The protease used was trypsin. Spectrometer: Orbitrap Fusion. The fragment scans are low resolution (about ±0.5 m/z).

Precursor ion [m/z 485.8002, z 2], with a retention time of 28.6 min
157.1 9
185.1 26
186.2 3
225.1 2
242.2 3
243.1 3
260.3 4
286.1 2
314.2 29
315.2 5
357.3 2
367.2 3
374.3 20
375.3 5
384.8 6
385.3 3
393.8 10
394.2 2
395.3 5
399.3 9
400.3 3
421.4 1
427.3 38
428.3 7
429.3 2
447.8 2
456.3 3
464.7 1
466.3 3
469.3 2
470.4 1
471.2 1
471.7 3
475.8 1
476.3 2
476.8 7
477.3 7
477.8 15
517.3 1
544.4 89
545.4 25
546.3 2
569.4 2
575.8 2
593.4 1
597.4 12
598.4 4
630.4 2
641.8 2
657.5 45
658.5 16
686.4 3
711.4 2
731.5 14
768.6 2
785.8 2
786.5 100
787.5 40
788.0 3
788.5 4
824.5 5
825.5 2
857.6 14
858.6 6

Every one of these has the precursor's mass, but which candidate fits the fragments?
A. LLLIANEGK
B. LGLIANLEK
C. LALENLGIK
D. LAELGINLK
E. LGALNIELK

D
The number of matched b and y ions is 3 for A, 4 for B, 10 for C, 14 for D and 8 for E.

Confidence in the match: confident
Ions assigned:
  157.1 a_2
  185.1 b_2
  242.2 y_2-H2O
  260.3 y_2
  314.2 b_3
  374.3 y_3
  375.3 y_3 isotope
  393.8 y_7 2+
  399.3 a_4
  427.3 b_4
  428.3 b_4 isotope
  456.3 a_5
  466.3 b_5-H2O
  469.3 y_4-H2O
  476.8 p-H2O 2+
  544.4 y_5
  545.4 y_5 isotope
  597.4 b_6
  598.4 b_6 isotope
  657.5 y_6
  658.5 y_6 isotope
  711.4 b_7
  768.6 y_7-H2O
  786.5 y_7
  787.5 y_7 isotope
  824.5 b_8
  825.5 b_8 isotope
  857.6 y_8
  858.6 y_8 isotope